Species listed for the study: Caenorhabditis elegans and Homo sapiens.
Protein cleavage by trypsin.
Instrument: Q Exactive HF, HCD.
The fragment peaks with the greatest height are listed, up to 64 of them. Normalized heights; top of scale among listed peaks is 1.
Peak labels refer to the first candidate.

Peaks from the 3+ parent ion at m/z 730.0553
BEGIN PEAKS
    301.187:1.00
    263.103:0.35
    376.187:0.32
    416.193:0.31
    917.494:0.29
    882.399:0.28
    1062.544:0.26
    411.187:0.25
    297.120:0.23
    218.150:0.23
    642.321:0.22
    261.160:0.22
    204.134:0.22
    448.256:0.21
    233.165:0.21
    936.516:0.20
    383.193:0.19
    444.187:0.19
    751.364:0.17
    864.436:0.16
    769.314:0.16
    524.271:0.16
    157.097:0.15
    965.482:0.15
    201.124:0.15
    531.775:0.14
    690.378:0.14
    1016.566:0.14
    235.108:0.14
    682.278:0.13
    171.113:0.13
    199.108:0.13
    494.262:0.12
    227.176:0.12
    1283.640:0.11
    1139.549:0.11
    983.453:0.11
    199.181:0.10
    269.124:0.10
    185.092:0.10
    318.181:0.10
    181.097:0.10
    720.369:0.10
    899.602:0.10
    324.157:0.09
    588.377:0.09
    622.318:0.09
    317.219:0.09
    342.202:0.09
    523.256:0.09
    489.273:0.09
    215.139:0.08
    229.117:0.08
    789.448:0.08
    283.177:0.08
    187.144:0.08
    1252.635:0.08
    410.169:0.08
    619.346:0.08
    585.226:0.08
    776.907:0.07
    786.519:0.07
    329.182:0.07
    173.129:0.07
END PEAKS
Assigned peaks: y2 +GK (204.134), y3 +P (301.187), y4 +F (448.256), y13 (1283.640), y13^2 (642.321), y15^2 +GV (720.369), y16^2 +L (776.907), b2 +FD (263.103), b3 +I (376.187), b4 +L (489.273), y3-18 (283.177), a2 (235.108), internal FLG (318.181), internal DIL (342.202)
Interpretation: FDILFLGVGPDGHTASIFPGK
Chance of being right: 0.90
Modifications: none
Elemental formula: C104H154N24O28
Matched intensity: 31%
Source protein: Putative 6-phosphogluconolactonase (Y57G11C.3, O18229)
Organism: Caenorhabditis elegans
Order not shown by the fragments: F1-D2, G7-V8, G9-I17, G20-K21